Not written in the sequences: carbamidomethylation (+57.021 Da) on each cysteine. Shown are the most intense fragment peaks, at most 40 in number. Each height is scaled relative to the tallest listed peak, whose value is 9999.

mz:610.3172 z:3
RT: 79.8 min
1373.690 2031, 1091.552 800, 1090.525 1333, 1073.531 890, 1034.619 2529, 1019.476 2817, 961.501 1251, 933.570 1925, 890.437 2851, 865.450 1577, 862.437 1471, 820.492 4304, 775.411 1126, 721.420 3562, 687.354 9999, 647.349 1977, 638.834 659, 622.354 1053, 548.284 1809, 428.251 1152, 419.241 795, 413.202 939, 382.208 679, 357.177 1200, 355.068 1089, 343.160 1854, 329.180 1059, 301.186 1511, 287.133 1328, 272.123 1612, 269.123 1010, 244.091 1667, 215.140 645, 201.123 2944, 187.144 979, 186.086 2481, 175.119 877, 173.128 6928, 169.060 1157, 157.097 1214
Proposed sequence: VGDAIPSVEVFEREPGK (0.99)
PTMs: none
Calculated monoisotopic mass: 1827.9367 Da
Precursor error: -3.8 ppm
Intensity explained: 36%
Cleavages seen: 9 of 16
Source protein: Peroxiredoxin-5 (Prdx5, G3I887)
Measured neutral mass: 1827.930 Da
Order not shown by the fragments: S7-E9, F11-E14, P15-K17
Identified fragments:
* 687.35 = y12(2+)
* 1373.69 = y12
* 343.16 = b4
* 244.09 = int(GDA)
* 272.12 = b3
* 865.45 = y16(2+)
* 301.19 = y3
* 862.44 = y7
* 961.50 = y8
* 157.10 = b2
* 357.18 = int(GDAI)
* 413.20 = y4-NH3
* 1073.53 = y9-NH3
* 638.83 = y11(2+)
Probable co-eluting peptide: SLEDQVEMLR [z=2] - y1 175.12, b2 201.12, y3 419.24, y4 548.28, y5 647.35, y6 775.41, y7 890.44, y8 1019.48

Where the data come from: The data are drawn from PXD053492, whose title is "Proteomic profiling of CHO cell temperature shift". Sample from Cricetulus griseus. Sample details: strain: CHO-K1 (monoclonal antibody producing); material: cells; medium: SFM-II; treatment: temperature shift to 31 °C. Digestion enzyme: trypsin. For these measurements the instrument was Orbitrap Eclipse and fragmentation was done by HCD.